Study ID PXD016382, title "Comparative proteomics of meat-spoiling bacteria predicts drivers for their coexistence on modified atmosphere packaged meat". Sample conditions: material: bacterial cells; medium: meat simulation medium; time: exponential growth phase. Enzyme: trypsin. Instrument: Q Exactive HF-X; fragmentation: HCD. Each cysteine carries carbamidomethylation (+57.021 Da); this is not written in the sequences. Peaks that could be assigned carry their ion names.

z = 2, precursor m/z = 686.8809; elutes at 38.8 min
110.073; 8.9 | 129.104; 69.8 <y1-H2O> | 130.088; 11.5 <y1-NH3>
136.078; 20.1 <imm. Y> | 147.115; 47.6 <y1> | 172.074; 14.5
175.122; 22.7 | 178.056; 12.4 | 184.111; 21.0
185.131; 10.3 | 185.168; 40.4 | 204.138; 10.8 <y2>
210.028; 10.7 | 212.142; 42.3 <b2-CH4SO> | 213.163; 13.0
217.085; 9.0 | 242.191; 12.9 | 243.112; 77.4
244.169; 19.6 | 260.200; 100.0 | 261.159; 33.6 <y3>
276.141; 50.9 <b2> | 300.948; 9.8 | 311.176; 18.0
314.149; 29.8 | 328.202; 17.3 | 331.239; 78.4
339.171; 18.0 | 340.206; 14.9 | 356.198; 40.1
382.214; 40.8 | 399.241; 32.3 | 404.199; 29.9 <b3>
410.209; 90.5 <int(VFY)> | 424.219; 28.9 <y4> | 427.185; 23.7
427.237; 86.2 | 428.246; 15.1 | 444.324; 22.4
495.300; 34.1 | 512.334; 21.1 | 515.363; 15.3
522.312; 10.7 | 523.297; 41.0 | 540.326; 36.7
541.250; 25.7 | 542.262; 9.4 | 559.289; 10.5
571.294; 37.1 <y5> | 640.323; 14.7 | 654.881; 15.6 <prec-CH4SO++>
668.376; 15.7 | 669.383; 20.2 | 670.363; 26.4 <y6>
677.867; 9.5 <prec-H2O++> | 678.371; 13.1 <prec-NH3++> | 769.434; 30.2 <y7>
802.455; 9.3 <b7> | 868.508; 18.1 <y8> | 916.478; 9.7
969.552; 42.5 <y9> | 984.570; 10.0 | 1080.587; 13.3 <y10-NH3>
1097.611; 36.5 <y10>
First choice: M(+15.99)KQTVVVFYGGK
Probability: 0.99
Other contenders: none
Modifications: oxidation on M1 | Calculated monoisotopic mass: 1371.7221 Da | Precursor mass error: +18.3 ppm | Bonds covered: 10 of 11 | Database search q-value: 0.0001 | Protein: D-alanine--D-alanine ligase (ddl, A0A1D2KKK7) | Protein positions: 1-12 | Measured neutral mass: 1371.747 Da | Residues whose order the peaks leave open: M1-K2